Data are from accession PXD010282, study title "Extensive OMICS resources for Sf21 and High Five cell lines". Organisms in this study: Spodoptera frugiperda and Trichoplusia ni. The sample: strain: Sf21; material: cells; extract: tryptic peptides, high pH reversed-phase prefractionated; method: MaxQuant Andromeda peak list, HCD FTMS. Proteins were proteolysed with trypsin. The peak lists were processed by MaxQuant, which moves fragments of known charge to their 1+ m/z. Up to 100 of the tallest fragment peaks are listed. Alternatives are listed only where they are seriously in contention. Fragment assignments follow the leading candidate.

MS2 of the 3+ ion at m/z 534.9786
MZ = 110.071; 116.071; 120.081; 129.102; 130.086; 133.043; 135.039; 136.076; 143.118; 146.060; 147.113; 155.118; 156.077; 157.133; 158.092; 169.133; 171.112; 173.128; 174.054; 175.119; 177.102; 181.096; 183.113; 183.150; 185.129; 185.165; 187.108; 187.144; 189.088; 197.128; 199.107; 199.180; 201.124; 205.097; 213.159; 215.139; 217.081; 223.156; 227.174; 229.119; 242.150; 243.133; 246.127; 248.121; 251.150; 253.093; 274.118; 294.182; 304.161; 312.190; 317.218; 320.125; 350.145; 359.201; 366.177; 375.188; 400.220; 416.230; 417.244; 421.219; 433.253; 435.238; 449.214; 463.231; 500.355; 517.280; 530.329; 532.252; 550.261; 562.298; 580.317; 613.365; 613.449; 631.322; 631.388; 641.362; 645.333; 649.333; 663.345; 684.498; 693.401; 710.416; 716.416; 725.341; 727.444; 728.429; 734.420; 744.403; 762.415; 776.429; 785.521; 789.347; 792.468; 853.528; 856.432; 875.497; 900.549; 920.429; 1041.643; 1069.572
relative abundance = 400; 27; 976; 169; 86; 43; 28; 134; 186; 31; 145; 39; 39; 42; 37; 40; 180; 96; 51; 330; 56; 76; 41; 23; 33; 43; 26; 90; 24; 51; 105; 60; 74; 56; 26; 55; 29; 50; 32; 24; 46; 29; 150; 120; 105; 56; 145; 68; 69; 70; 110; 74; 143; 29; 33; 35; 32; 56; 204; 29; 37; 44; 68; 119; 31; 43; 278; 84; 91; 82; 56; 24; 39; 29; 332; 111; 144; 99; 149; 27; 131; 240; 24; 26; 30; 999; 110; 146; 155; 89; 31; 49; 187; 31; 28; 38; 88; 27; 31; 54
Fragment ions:
- y(1), 175.119
- y(2), 304.161
- y(3), 417.244
- y(4), 530.329
- y(6), 728.429
- b(2), 197.128
- b(4), 449.214
- b(5), 562.298
- b(6), 649.333
- b(7), 762.415
- b(8), 875.497
- y(1)-NH3, 158.092
- y(3)-NH3, 400.220
- y(5)-H2O, 613.365
- y(6)-H2O, 710.416
- b(6)-H2O, 631.322
- b(7)-H2O, 744.403
- a(2), 169.133
- a(4), 421.219
- a(7), 734.420
- int(LPT-H2O), 294.182
- int(LPT), 312.190
- int(PDH), 350.145
- int(DHI), 366.177
- int(PDHI), 463.231
- int(PDHIS), 550.261
- int(PDHISL), 663.345
- H immonium, 110.071
Interpretation: VPDHISLLPTLIER (confidence 99%)
Share of listed intensity explained: 41% | Backbone bonds with an ion: 10 of 13 | Measured neutral mass: 1601.914 Da | Residues the ladder does not order: V1-P2, D3-H4, P9-T10